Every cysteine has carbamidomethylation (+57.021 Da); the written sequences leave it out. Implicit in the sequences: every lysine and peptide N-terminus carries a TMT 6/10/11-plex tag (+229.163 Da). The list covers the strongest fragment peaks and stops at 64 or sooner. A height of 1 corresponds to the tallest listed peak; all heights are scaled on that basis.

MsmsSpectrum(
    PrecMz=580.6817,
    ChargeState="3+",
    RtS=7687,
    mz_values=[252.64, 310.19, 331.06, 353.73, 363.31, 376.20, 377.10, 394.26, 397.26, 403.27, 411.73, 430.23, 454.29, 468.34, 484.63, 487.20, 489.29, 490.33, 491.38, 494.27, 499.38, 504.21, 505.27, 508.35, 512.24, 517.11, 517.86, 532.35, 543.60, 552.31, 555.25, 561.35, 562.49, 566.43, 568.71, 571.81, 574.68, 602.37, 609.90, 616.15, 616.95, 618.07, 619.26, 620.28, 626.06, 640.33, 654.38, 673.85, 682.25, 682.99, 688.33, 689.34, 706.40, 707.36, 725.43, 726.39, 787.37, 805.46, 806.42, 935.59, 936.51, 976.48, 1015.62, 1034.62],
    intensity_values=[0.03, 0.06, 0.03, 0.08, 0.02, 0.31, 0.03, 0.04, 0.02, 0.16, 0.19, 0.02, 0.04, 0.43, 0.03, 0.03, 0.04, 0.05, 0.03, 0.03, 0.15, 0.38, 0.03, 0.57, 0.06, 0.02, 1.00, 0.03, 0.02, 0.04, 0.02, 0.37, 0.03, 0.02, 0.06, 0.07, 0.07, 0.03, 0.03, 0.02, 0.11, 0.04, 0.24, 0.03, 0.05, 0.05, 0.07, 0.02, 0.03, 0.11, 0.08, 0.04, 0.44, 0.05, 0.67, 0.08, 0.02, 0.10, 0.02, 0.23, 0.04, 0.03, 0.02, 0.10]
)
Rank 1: IPDVAPIVSDQK
Probability: 0.99
Mods: only the fixed ones | Chemical formula: C73[13C]8H136N16[15N]2O23 | Calculated mass: 1739.0235 Da | Bond coverage: 9 of 11 | Protein's organism: Homo sapiens | Neutral mass: 1739.023 Da
Annotated peaks: 252.64 y2++, 310.19 y3++, 353.73 y4++, 376.20 y1, 377.10 y1 isotope, 411.73 b6++, 468.34 b7++, 499.38 y7-H2O++, 504.21 y2, 505.27 y2 isotope, 508.35 y7++, 517.86 b8++, 555.25 b3, 561.35 b9++, 619.26 y3, 620.28 y3 isotope, 654.38 b4, 682.99 b11++, 688.33 y4-H2O, 706.40 y4, 725.43 b5, 726.39 b5 isotope, 805.46 y5, 806.42 y5 isotope, 935.59 b7, 936.51 b7 isotope, 1015.62 y7, 1034.62 b8

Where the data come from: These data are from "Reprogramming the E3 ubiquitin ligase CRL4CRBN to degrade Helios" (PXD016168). Species of origin: Homo sapiens. Proteins were subjected to digestion with trypsin. How were the spectra acquired? On Orbitrap Fusion Lumos, using CID. Low-resolution MS/MS; allow 0.5 m/z on fragment masses.